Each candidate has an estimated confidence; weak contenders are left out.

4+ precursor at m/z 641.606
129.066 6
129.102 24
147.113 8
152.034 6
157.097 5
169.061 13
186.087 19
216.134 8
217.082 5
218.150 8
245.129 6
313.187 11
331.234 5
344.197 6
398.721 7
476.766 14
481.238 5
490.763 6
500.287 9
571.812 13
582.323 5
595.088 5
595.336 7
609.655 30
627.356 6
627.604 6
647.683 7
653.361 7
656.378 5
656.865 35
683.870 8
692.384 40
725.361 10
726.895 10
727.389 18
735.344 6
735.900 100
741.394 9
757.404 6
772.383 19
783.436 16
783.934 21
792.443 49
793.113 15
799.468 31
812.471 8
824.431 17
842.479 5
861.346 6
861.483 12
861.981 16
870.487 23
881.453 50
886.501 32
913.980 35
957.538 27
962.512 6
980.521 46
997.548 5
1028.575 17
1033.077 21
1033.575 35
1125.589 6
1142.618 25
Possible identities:
  GQ(-nh3)PSKPFVGVLSAGINAASPNKELAK 60%
Measured neutral mass: 2562.395 Da
Labelled peaks:
129.066 6 int AG
129.102 24 y1-H2O
147.113 8 y1
152.034 6 b2-NH3
157.097 5 int VG
169.061 13 b2
186.087 19 int NA
216.134 8 int SK
217.082 5 ?
218.150 8 y2
245.129 6 int PF
313.187 11 int PSK
331.234 5 y3
344.197 6 int PFV
398.721 7 ?
476.766 14 ?
481.238 5 b5
490.763 6 b10++
500.287 9 int PFVGV
571.812 13 y11++
582.323 5 int PNKEL
595.088 5 ?
595.336 7 ?
609.655 30 ?
627.356 6 ?
627.604 6 ?
647.683 7 ?
653.361 7 int PNKELA
656.378 5 int PSKPFV
656.865 35 y13++
683.870 8 y14-NH3++
692.384 40 y14++
725.361 10 b7
726.895 10 y15-H2O++
727.389 18 y15-NH3++
735.344 6 ?
735.900 100 y15++
741.394 9 ?
757.404 6 ?
772.383 19 ?
783.436 16 y16-H2O++
783.934 21 y16-NH3++
792.443 49 y16++
793.113 15 ?
799.468 31 y7
812.471 8 ?
824.431 17 b8
842.479 5 ?
861.346 6 ?
861.483 12 y18-H2O++
861.981 16 y18-NH3++
870.487 23 y18++
881.453 50 b9
886.501 32 y8
913.980 35 ?
957.538 27 y9
962.512 6 b10-H2O
980.521 46 b10
997.548 5 ?
1028.575 17 y10
1033.077 21 y21-H2O++
1033.575 35 y21-NH3++
1125.589 6 y11-NH3
1142.618 25 y11

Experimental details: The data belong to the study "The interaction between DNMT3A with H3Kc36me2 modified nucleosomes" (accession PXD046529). The sample derives from Homo sapiens. Digestion enzyme: trypsin. Analysis was carried out on Orbitrap Fusion Lumos.